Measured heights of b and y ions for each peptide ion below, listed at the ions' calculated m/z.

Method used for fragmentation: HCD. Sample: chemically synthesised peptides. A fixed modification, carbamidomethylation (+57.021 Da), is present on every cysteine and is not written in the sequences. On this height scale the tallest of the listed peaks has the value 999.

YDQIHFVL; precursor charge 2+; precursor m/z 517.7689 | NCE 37
132.102|679 (y1)
231.170|140 (y2)
279.098|500 (b2)
329.153|410 (b5^2+)
402.687|40 (b6^2+)
407.156|769 (b3)
515.298|549 (y4)
520.240|240 (b4)
628.382|80 (y5)
657.299|999 (b5)
756.440|50 (y6)
804.367|390 (b6)
871.467|170 (y7)

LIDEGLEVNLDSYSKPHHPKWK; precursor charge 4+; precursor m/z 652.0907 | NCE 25
147.113|23 (y1)
227.175|360 (b2)
333.192|23 (y2)
342.202|93 (b3)
465.259|23 (y7^2+)
465.582|23 (y11^3+)
471.245|35 (b4)
528.266|58 (b5)
541.619|23 (y13^3+)
558.340|35 (y4)
572.822|23 (y9^2+)
579.634|58 (y14^3+)
612.657|23 (y15^3+)
637.655|23 (b17^3+)
654.354|35 (y10^2+)
655.671|81 (y16^3+)
693.365|58 (y17^3+)
697.870|163 (y11^2+)
712.373|244 (y18^3+)
755.383|360 (y12^2+)
770.393|105 (b7)
793.729|999 (y20^3+)
811.926|116 (y13^2+)
831.424|70 (y21^3+)
868.947|290 (y14^2+)
869.461|325 (b8)
918.481|232 (y15^2+)
929.510|35 (y7)
983.003|337 (y16^2+)
983.504|349 (b9)
1039.545|35 (y17^2+)
1068.055|163 (y18^2+)
1190.090|23 (y20^2+)

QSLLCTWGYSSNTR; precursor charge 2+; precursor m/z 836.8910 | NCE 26
175.119|40 (y1)
216.098|230 (b2)
276.167|60 (y2)
329.182|390 (b3)
390.210|50 (y3)
442.266|220 (b4)
477.242|100 (y4)
564.274|390 (y5)
602.297|60 (b5)
616.262|90 (y10^2+)
672.804|60 (y11^2+)
703.344|40 (b6)
727.337|230 (y6)
729.346|30 (y12^2+)
772.862|10 (y13^2+)
784.358|999 (y7)
889.424|30 (b7)
970.438|669 (y8)
1071.485|759 (y9)
1109.508|20 (b9)
1231.516|869 (y10)
1344.600|350 (y11)
1457.684|110 (y12)
1544.716|20 (y13)

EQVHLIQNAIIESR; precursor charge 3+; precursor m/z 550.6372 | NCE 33
175.119|90 (y1)
252.642|50 (y4^2+)
258.108|30 (b2)
262.151|200 (y2)
309.184|10 (y5^2+)
391.194|270 (y3)
424.735|50 (b7^2+)
481.756|110 (b8^2+)
494.236|60 (b4)
504.278|999 (y4)
517.275|70 (b9^2+)
607.320|130 (b5)
617.362|549 (y5)
688.399|120 (y6)
720.404|130 (b6)
802.442|140 (y7)
848.462|110 (b7)
930.500|10 (y8)
962.505|60 (b8)
1033.542|120 (b9)
1146.627|10 (b10)

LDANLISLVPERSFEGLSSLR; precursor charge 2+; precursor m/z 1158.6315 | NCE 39
175.119|999 (y1)
229.118|500 (b2)
288.203|110 (y2)
300.155|310 (b3)
375.235|50 (y3)
414.198|989 (b4)
462.267|80 (y4)
527.282|460 (b5)
575.351|50 (y5)
576.312|200 (y10^2+)
632.373|519 (y6)
640.366|40 (b6)
689.360|100 (y12^2+)
727.398|60 (b7)
761.415|40 (y7)
908.484|100 (y8)
995.516|170 (y9)
1044.576|220 (y19^2+)
1151.617|80 (y10)
1377.712|40 (y12)
1684.891|60 (b15)

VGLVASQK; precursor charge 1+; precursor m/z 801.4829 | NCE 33
147.113|160 (y1)
157.097|60 (b2)
270.181|969 (b3)
275.171|200 (y2)
362.203|939 (y3)
369.250|290 (b4)
433.241|999 (y4)
440.287|190 (b5)
527.319|80 (b6)
532.309|280 (y5)
645.393|100 (y6)
655.377|60 (b7)
702.414|200 (y7)

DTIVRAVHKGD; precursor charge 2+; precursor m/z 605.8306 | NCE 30
217.082|30 (b2)
319.161|300 (y3)
330.166|10 (b3)
441.251|20 (y8^2+)
446.754|80 (b8^2+)
456.220|110 (y4)
497.793|30 (y9^2+)
510.801|999 (b9^2+)
539.312|230 (b10^2+)
548.317|200 (y10^2+)
555.289|10 (y5)
585.336|40 (b5)
626.326|20 (y6)
656.373|20 (b6)
755.441|160 (b7)
782.427|30 (y7)
881.495|50 (y8)
892.500|360 (b8)
994.579|10 (y9)

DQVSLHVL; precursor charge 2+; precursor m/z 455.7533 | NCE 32
132.102|70 (y1)
231.170|70 (y2)
244.093|999 (b2)
284.676|30 (y5^2+)
343.161|60 (b3)
368.229|509 (y3)
481.313|120 (y4)
568.345|380 (y5)
667.414|290 (y6)